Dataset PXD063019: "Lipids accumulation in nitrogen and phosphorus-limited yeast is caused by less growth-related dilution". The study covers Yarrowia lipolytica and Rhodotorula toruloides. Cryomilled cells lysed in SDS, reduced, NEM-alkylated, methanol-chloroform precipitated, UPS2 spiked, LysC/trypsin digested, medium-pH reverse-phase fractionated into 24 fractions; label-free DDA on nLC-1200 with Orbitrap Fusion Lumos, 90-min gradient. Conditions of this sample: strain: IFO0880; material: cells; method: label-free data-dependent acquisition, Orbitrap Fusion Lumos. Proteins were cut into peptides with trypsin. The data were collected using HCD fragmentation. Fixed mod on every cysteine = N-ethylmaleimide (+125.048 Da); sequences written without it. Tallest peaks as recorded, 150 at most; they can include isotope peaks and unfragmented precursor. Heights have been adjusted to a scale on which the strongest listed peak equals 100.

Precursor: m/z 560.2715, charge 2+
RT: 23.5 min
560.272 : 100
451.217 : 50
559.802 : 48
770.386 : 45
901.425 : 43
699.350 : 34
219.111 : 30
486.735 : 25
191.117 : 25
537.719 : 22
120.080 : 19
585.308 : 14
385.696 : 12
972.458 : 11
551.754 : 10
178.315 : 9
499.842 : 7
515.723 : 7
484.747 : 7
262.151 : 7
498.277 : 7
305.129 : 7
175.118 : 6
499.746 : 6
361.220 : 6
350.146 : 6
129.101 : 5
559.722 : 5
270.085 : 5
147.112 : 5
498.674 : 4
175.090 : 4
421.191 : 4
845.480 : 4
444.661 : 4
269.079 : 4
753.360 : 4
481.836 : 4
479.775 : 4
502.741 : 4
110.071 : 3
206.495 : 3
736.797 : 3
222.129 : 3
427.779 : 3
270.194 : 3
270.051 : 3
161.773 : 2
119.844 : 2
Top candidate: FAMANSHVSR (prob. 99%)
Modifications: none | Formula: C47H74N16O14S | Error: -0.6 ppm | Matched intensity: 70% | Bonds covered: 9 of 9
What each peak is: 110.071 imm H, 120.080 imm F, 175.118 y1, 191.117 a2, 219.111 b2, 262.151 y2, 361.220 y3, 385.696 y7++, 421.191 b4, 451.217 y8++, 486.735 y9++, 498.277 y4, 551.754 prec-NH3++, 560.272 prec++, 585.308 y5, 699.350 y6, 753.360 y7-NH3, 770.386 y7, 901.425 y8, 972.458 y9